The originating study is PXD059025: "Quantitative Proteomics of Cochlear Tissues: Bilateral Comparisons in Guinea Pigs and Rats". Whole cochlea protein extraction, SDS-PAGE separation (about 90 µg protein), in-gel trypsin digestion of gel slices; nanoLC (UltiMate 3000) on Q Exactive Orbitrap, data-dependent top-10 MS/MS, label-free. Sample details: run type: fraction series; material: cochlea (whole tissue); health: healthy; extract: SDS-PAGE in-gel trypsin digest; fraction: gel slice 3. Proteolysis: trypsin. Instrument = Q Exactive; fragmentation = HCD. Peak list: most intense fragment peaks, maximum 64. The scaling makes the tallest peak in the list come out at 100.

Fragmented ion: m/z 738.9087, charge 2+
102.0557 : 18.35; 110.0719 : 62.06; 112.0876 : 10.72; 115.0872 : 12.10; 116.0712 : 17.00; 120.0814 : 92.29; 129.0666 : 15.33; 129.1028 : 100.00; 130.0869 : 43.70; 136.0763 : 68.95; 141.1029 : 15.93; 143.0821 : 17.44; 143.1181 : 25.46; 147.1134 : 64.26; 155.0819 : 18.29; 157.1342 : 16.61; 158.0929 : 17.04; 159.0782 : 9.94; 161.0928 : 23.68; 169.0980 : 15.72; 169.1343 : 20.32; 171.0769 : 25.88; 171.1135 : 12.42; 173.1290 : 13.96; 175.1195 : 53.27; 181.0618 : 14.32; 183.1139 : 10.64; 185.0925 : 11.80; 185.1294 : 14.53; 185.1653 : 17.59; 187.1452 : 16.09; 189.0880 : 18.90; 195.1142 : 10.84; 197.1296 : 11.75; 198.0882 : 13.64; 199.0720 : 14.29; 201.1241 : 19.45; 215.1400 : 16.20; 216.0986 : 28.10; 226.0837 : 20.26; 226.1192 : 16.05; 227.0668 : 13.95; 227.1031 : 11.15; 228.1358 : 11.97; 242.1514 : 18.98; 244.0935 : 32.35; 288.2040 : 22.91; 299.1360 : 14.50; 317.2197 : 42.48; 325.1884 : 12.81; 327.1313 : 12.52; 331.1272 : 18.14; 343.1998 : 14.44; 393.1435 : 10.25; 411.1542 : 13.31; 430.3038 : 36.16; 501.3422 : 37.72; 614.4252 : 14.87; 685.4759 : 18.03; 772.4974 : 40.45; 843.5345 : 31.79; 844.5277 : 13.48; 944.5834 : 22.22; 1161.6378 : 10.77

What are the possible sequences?
TSQDTTASAIALGLK, almost certain

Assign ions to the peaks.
[(129.1028, "y1-H2O"), (147.1134, "y1"), (130.0869, "y1-NH3"), (317.2197, "y3"), (772.4974, "y8"), (501.3422, "y5"), (430.3038, "y4"), (843.5345, "y9"), (171.0769, "b2-H2O"), (161.0928, "a2"), (944.5834, "y10"), (242.1514, "int(ALG)"), (189.0880, "b2"), (331.1272, "int(SQD)"), (614.4252, "y6"), (299.1360, "b3-H2O"), (343.1998, "int(ASAI)")]